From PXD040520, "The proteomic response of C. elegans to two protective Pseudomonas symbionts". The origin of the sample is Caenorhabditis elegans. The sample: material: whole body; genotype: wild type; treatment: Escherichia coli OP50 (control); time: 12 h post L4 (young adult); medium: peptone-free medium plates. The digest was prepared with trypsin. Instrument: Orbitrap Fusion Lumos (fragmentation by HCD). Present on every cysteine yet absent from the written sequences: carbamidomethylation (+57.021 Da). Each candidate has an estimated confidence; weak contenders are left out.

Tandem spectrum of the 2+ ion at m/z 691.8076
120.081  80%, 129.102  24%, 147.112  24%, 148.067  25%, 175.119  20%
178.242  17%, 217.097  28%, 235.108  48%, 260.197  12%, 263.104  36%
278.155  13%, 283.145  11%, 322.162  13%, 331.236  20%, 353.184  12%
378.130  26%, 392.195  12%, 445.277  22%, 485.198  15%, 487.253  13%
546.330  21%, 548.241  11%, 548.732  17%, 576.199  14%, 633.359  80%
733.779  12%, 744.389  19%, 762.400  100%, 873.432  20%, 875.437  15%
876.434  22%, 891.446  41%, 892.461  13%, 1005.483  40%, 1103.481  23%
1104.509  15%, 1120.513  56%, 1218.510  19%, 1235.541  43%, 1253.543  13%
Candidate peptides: {"FDDNEESTNAIK": "99%"}
Mods: none
Calculated monoisotopic mass: 1381.5998 Da
Error: +0.6 ppm
Backbone bonds with an ion: 11 of 11
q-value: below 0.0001
Source protein: Nop domain-containing protein (nol-58, O45012)
Taxon: Caenorhabditis elegans
Fragment ions: y(7) (762.400), y(6) (633.359), imm(F) (120.081), y(10) (1120.513), a(2) (235.108), y(11) (1235.541), y(8) (891.446), y(9) (1005.483), b(2) (263.104), b(3) (378.130), y(1)-H2O (129.102), y(1) (147.112), y(10)-NH3 (1103.481), y(4) (445.277), y(5) (546.330), y(3) (331.236), y(8)-H2O (873.432), b(11)-H2O (1218.510), y(7)-H2O (744.389), y(2) (260.197)